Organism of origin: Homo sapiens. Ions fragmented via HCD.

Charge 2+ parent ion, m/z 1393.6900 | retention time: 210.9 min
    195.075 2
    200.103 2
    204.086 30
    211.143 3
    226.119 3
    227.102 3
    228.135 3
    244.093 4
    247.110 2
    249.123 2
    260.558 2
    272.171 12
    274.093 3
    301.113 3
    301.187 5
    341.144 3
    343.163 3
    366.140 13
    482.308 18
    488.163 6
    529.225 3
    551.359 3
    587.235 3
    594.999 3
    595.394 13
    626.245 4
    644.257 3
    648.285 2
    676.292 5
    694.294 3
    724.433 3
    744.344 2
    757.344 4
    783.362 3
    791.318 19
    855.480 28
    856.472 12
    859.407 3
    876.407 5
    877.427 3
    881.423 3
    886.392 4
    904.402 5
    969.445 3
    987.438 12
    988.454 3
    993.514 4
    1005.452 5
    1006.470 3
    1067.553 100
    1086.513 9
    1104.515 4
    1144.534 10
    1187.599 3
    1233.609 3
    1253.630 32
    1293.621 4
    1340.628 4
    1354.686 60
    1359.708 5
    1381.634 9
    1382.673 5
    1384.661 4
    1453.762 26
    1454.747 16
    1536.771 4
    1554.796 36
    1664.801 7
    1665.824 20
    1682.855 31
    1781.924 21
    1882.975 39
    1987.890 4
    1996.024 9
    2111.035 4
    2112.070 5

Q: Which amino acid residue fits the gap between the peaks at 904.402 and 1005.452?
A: Delta = 101.050; match: threonine (T) (residue mass 101.048).

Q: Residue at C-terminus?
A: Arginine, R.

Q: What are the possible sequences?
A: FGVGGEEDITVQTVTWPDMELPLPR
Probability correct: 0.99

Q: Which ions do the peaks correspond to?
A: 1067.553 y9 | 1354.686 y11 | 1882.975 y16 | 1554.796 y13 | 1253.630 y10 | 1682.855 y14 | 855.480 y7 | 1453.762 y12 | 1781.924 y15 | 1665.824 y14-NH3 | 791.318 b8 | 482.308 y4 | 595.394 y5 | 987.438 b10-H2O | 272.171 y2 | 1086.513 b11-H2O | 1005.452 b10 | 676.292 b7 | 904.402 b9 | 876.407 a9 | 1104.515 b11 | 244.093 int GGE | 886.392 b9-H2O | 1536.771 y13-H2O | 228.135 int VQ | 343.163 int VGGE | 724.433 y6 | 211.143 int LP

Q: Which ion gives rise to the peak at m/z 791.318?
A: Assignment for m/z 791.318: b8, i.e. the first 8 residues (FGVGGEED), charge 1+.

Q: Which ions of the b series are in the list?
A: b7, b8, b9, b10 and b11.

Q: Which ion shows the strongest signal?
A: Assignment for m/z 1067.553: y9, i.e. the last 9 residues (PDMELPLPR), charge 1+.